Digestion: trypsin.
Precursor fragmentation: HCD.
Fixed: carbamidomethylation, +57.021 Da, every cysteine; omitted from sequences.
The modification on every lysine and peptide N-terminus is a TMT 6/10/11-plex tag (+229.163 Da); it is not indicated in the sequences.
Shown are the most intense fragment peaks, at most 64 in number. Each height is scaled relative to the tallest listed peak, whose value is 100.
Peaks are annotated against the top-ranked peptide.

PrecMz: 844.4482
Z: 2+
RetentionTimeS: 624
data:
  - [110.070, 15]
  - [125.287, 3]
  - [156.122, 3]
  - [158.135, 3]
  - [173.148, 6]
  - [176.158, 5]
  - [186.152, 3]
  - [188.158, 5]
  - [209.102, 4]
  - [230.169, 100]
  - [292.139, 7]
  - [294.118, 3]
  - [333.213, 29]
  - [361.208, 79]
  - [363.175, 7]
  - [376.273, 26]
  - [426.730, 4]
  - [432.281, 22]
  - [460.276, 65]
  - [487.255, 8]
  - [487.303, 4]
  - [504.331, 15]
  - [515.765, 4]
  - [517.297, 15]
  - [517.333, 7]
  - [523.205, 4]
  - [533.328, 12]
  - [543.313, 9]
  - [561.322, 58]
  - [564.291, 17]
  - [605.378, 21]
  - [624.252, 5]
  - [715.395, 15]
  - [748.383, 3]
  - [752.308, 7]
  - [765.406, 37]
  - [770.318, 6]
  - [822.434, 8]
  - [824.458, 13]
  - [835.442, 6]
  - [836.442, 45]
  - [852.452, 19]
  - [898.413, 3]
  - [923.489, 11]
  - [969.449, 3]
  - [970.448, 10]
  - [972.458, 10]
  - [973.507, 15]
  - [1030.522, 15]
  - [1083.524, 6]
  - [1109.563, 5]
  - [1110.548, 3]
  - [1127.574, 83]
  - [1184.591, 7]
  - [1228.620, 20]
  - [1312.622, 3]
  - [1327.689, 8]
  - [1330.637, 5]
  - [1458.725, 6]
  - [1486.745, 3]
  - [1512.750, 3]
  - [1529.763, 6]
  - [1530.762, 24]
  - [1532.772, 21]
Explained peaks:
* 376.273 = y1 +K
* 504.331 = y2 +Q
* 605.378 = y3 +T
* 765.406 = y4 +C
* 836.442 = y5 +A
* 973.507 = y6 +H
* 487.255 = y6²⁺
* 1030.522 = y7 +G
* 515.765 = y7²⁺
* 1127.574 = y8 +P
* 564.291 = y8²⁺
* 1228.620 = y9 +T
* 1327.689 = y10 +V
* 361.208 = b1 +M
* 460.276 = b2 +V
* 561.322 = b3 +T
* 715.395 = b5 +PG
* 852.452 = b6 +H
* 426.730 = b6²⁺
* 923.489 = b7 +A
* 1083.524 = b8 +C
* 1312.622 = b10 +TQ
* 487.303 = y2-NH3
* 748.383 = y4-NH3
* 1109.563 = y8-H2O
* 1110.548 = y8-NH3
* 543.313 = b3-H2O
* 333.213 = a1
* 432.281 = a2
* 533.328 = a3
* 824.458 = a6
* 835.442 = precursor-H2O²⁺
* 209.102 = internal HA
* 292.139 = internal PGH
* 363.175 = internal PGHA
* 523.205 = internal PGHAC
* 624.252 = internal PGHACT
* 110.070 = H immonium
* 230.169 = tag ion
Peptide candidates: {"MVTPGHACTQK": 0.99}
Modified residues: only the fixed ones; Precursor error: -7.9 ppm; Matched intensity: 82%; Bond coverage: 10 of 10; Neutral mass: 1686.882 Da; Termini: one end was not made by the enzyme; Residues the ladder does not order: none